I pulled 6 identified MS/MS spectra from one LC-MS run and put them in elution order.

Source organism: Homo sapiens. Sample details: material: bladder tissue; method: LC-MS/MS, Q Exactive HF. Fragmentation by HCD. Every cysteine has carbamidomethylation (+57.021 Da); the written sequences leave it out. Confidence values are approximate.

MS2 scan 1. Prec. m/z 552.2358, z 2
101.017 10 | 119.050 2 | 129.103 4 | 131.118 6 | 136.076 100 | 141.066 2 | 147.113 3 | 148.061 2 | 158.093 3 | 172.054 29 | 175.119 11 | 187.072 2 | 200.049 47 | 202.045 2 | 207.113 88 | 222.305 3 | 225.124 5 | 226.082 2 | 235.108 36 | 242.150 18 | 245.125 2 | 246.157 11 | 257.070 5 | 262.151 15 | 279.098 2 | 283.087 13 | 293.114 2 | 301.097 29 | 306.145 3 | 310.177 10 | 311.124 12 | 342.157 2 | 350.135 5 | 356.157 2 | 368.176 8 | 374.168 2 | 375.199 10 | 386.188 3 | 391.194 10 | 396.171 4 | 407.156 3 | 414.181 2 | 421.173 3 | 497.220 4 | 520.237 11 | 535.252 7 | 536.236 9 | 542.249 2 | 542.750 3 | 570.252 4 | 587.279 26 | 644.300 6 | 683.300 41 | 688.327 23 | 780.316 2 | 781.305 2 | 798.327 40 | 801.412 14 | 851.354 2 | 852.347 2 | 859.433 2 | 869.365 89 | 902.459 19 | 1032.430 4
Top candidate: AYADYEESR (99%)
Bond coverage: 8 of 8; Order not fixed by the main ion series: none
Fragment matches: 136.076 [imm(Y)]; 158.093 [y1-NH3]; 175.119 [y1]; 187.072 [int(AD)]; 207.113 [a2]; 235.108 [b2]; 245.125 [y2-NH3]; 262.151 [y2]; 279.098 [int(DY)]; 293.114 [int(YE)]; 306.145 [b3]; 342.157 [y5(2+)]; 350.135 [int(YAD)]; 374.168 [y3-NH3]; 391.194 [y3]; 421.173 [b4]; 520.237 [y4]; 683.300 [y5]; 780.316 [y6-H2O]; 781.305 [y6-NH3]; 798.327 [y6]; 851.354 [y7-H2O]; 869.365 [y7]; 1032.430 [y8]

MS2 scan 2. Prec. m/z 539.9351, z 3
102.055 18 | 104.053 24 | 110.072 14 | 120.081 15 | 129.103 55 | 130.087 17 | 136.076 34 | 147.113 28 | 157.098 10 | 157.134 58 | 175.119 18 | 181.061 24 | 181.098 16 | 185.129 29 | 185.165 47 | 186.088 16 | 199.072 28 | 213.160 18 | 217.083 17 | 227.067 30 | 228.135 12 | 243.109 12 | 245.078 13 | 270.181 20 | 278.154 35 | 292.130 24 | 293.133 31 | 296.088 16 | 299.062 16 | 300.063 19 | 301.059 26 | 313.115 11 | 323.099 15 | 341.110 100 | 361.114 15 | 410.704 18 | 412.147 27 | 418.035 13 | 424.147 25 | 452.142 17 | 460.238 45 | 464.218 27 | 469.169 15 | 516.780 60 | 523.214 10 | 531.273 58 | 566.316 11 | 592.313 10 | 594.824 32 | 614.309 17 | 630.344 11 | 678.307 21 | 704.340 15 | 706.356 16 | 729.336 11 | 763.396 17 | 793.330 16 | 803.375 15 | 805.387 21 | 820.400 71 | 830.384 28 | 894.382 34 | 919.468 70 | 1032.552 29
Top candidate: EDNAGVIVNNKGEMK (99%)
Bond coverage: 12 of 14; Order not fixed by the main ion series: E1-D2, G12-E13
Fragment matches: 102.055 [a1]; 104.053 [imm(M)]; 129.103 [y1-H2O]; 130.087 [y1-NH3]; 147.113 [y1]; 157.098 [int(GV)]; 185.165 [int(VI-CO)]; 186.088 [int(NA)]; 213.160 [int(VI)]; 217.083 [a2]; 227.067 [b2-H2O]; 228.135 [int(AGV)]; 243.109 [int(NAG)]; 245.078 [b2]; 270.181 [int(GVI)]; 278.154 [y2]; 341.110 [b3-H2O]; 410.704 [y7(2+)]; 412.147 [b4-H2O]; 460.238 [y8(2+)]; 464.218 [y4]; 469.169 [b5-H2O]; 516.780 [y9(2+)]; 566.316 [y10(2+)]; 592.313 [y5]; 594.824 [y11(2+)]; 630.344 [y12(2+)]; 706.356 [y6]; 803.375 [y7-NH3]; 820.400 [y7]; 919.468 [y8]; 1032.552 [y9]

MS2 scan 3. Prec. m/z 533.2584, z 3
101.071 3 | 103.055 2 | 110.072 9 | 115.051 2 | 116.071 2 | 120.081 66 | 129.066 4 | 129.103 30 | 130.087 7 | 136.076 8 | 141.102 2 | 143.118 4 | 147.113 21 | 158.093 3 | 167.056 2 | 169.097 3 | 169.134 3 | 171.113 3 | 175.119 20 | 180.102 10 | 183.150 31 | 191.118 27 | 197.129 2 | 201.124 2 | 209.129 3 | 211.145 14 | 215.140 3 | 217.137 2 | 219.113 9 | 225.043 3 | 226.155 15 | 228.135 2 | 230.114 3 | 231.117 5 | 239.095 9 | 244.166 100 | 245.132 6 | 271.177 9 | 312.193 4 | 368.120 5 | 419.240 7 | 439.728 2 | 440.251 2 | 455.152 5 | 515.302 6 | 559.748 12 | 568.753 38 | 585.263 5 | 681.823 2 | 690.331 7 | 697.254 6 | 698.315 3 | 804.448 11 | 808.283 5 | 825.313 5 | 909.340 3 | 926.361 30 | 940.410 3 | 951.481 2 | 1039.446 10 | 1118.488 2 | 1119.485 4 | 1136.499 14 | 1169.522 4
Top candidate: FAPLTQNQSHDDPK (99%)
Bond coverage: 7 of 13; Order not fixed by the main ion series: F1-A2, P3-L4, T5-Q6, N7-Q8, S9-D11
Fragment matches: 101.071 [imm(Q)]; 110.072 [imm(H)]; 120.081 [imm(F)]; 129.103 [y1-H2O]; 130.087 [y1-NH3]; 141.102 [int(AP-CO)]; 147.113 [y1]; 169.097 [int(AP)]; 180.102 [y3(2+)]; 183.150 [int(PL-CO)]; 191.118 [a2]; 197.129 [int(LT-H2O)]; 211.145 [int(PL)]; 215.140 [int(LT)]; 219.113 [b2]; 226.155 [y2-H2O]; 230.114 [int(TQ)]; 244.166 [y2]; 312.193 [int(PLT)]; 368.120 [int(HDD)]; 440.251 [int(PLTQ)]; 455.152 [int(SHDD)]; 585.263 [y10(2+)]; 681.823 [y12-NH3(2+)]; 690.331 [y12(2+)]; 698.315 [y6]; 940.410 [y8]; 1169.522 [y10]

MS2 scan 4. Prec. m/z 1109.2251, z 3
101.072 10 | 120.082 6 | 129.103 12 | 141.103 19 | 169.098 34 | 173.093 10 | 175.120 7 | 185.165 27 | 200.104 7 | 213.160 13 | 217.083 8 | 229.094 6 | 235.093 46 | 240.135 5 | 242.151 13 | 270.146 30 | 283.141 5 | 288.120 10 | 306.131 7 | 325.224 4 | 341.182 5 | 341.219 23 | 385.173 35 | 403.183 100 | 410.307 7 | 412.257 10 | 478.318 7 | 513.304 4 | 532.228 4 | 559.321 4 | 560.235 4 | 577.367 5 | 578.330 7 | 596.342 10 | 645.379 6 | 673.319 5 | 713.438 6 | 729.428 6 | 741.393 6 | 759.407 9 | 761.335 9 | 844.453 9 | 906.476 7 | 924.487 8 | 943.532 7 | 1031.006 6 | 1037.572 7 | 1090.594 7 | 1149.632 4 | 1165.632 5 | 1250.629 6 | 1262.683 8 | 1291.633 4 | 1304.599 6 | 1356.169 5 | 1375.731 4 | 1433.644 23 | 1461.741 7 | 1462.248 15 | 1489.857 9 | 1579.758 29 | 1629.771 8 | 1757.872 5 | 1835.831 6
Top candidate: VIQATTYFLQKPVPGFEELKDETSAEPATD at M+1 (90%)
Bond coverage: 13 of 29; Order not fixed by the main ion series: V1-I2, Y7-F8, K11-V13, P14-A25, T29-D30
Fragment matches: 101.072 [imm(Q)]; 120.082 [imm(F)]; 141.103 [int(PA-CO)]; 169.098 [int(PA)]; 173.093 [int(AT)]; 185.165 [a2]; 200.104 [int(QA)]; 213.160 [b2]; 217.083 [y2-H2O]; 235.093 [y2]; 242.151 [int(IQ)]; 270.146 [int(PAT)]; 288.120 [y3-H2O]; 306.131 [y3]; 325.224 [int(KPV)]; 341.219 [b3]; 385.173 [y4-H2O]; 403.183 [y4]; 412.257 [b4]; 513.304 [b5]; 532.228 [y5]; 560.235 [int(PGFEE)]; 596.342 [b6-H2O]; 673.319 [int(PGFEEL)]; 759.407 [b7-H2O]; 906.476 [b8-H2O]; 924.487 [b8]; 1037.572 [b9]; 1165.632 [b10]; 1356.169 [y24(2+)]; 1461.741 [b26(2+)]; 1462.248 [b26(2+) M+1]; 1489.857 [b13]; 1835.831 [y17]

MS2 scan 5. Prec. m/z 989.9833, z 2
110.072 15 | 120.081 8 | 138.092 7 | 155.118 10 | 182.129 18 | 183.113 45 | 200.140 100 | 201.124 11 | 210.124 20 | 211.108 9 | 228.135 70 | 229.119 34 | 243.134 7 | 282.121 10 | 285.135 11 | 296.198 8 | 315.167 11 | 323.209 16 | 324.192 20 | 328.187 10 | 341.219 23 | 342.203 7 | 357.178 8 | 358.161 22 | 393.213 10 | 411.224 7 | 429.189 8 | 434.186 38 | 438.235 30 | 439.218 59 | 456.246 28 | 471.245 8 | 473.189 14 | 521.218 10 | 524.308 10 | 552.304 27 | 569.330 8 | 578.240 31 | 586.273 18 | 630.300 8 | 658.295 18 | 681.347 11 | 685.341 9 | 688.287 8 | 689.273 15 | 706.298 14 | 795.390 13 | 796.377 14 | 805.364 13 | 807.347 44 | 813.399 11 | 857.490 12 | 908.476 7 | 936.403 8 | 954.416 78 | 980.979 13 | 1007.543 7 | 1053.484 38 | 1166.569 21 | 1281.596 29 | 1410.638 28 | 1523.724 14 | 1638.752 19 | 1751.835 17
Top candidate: QVLDLEDLVFTQGSHFM (99%)
Bond coverage: 13 of 16; Order not fixed by the main ion series: Q1-V2, H15-M17
Fragment matches: 110.072 [imm(H)]; 120.081 [imm(F)]; 200.140 [a2]; 201.124 [int(LD-CO)]; 210.124 [b2-H2O]; 211.108 [b2-NH3]; 228.135 [b2]; 229.119 [int(LD)]; 243.134 [int(LE)]; 282.121 [int(GSH)]; 285.135 [int(HF)]; 323.209 [b3-H2O]; 324.192 [b3-NH3]; 328.187 [int(VLD)]; 341.219 [b3]; 342.203 [int(LDL)]; 358.161 [int(DLE)]; 429.189 [int(GSHF)]; 434.186 [y3]; 438.235 [b4-H2O]; 439.218 [b4-NH3]; 456.246 [b4]; 471.245 [int(LDLE)]; 473.189 [int(DLED)]; 521.218 [y4]; 552.304 [b5-NH3]; 569.330 [b5]; 578.240 [y5]; 681.347 [b6-NH3]; 688.287 [y6-H2O]; 689.273 [y6-NH3]; 706.298 [y6]; 795.390 [b7-H2O]; 796.377 [b7-NH3]; 807.347 [y7]; 813.399 [b7]; 908.476 [b8-H2O]; 936.403 [y8-H2O]; 954.416 [y8]; 980.979 [p-H2O(2+)]; 1007.543 [b9-H2O]; 1053.484 [y9]; 1166.569 [y10]; 1281.596 [y11]; 1410.638 [y12]; 1523.724 [y13]; 1638.752 [y14]; 1751.835 [y15]

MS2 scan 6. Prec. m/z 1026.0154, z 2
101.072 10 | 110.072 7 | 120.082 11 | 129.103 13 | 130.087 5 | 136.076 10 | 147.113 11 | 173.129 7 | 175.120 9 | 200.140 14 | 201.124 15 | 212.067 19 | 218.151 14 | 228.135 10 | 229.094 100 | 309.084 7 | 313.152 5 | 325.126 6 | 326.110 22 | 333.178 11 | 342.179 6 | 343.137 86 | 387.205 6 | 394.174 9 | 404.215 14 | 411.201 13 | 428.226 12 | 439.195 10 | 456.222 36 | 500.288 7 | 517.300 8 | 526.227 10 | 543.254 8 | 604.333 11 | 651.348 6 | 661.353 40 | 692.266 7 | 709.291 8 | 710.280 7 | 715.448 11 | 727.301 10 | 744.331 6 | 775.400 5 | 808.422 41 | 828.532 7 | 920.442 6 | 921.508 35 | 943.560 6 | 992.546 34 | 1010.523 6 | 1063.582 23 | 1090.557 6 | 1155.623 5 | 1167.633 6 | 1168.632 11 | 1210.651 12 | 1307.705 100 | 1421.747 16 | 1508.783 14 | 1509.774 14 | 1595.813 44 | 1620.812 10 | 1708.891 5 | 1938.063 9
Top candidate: NNNISSNPFAALFGSLADAK (99%)
Bond coverage: 18 of 19; Order not fixed by the main ion series: none
Fragment matches: 120.082 [imm(F)]; 129.103 [y1-H2O]; 130.087 [y1-NH3]; 147.113 [y1]; 200.140 [y2-H2O]; 201.124 [y2-NH3]; 212.067 [b2-NH3]; 218.151 [y2]; 228.135 [int(NI)]; 229.094 [b2]; 325.126 [b3-H2O]; 326.110 [b3-NH3]; 333.178 [y3]; 342.179 [int(NNI)]; 343.137 [b3]; 387.205 [int(PFAA)]; 404.215 [y4]; 428.226 [a4]; 439.195 [b4-NH3]; 456.222 [b4]; 500.288 [int(PFAAL)]; 517.300 [y5]; 526.227 [b5-NH3]; 543.254 [b5]; 604.333 [y6]; 661.353 [y7]; 727.301 [b7-NH3]; 744.331 [b7]; 808.422 [y8]; 921.508 [y9]; 992.546 [y10]; 1063.582 [y11]; 1210.651 [y12]; 1307.705 [y13]; 1421.747 [y14]; 1508.783 [y15]; 1509.774 [y15 M+1]; 1595.813 [y16]; 1708.891 [y17]